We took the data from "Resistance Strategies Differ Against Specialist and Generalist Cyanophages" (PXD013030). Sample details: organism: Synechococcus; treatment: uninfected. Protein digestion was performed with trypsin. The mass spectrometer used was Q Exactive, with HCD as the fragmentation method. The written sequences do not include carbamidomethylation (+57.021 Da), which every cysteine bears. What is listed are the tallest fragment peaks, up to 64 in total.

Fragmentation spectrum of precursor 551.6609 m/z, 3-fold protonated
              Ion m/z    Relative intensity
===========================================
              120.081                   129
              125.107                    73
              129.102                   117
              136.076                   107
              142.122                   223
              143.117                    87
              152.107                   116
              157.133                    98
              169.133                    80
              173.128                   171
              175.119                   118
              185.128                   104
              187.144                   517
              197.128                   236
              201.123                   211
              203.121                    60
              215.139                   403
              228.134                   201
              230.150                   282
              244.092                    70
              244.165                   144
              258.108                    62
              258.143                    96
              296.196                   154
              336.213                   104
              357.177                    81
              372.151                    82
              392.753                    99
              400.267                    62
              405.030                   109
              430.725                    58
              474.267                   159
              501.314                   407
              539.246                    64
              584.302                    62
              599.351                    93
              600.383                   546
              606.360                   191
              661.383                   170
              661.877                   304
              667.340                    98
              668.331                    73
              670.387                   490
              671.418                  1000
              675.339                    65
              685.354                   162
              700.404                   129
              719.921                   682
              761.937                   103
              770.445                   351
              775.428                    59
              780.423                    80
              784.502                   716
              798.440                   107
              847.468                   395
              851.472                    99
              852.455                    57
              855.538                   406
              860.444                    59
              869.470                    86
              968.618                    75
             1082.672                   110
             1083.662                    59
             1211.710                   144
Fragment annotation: 244.165 (y2), 400.267 (y3), 501.314 (y4), 600.383 (y5), 671.418 (y6), 336.213 (y6++), 784.502 (y7), 392.753 (y7++), 855.538 (y8), 968.618 (y9), 1082.672 (y10), 1211.710 (y11), 606.360 (y11++), 670.387 (y12++), 719.921 (y13++), 770.445 (y14++), 215.139 (b2), 685.354 (b6), 798.440 (b7), 869.470 (b8), 129.102 (y1-H2O), 661.383 (y12-H2O++), 661.877 (y12-NH3++), 761.937 (y14-NH3++), 197.128 (b2-H2O), 296.196 (b3-H2O), 667.340 (b6-H2O), 780.423 (b7-H2O), 187.144 (a2), 157.133 (internal-LA-CO), 173.128 (internal-TV-CO), 185.128 (internal-LA), 201.123 (internal-TV), 228.134 (internal-VQ), 244.092 (internal-EN), 258.108 (internal-QE), 357.177 (internal-VQE), 372.151 (internal-QEN)
Peptide candidates: {"LTVQENLALAVTRPK": "99%"}
PTMs: none; Error: -0.7 ppm; Share of listed intensity explained: 76%; Bond coverage: 13 of 14; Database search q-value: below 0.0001; Observed mass: 1651.961 Da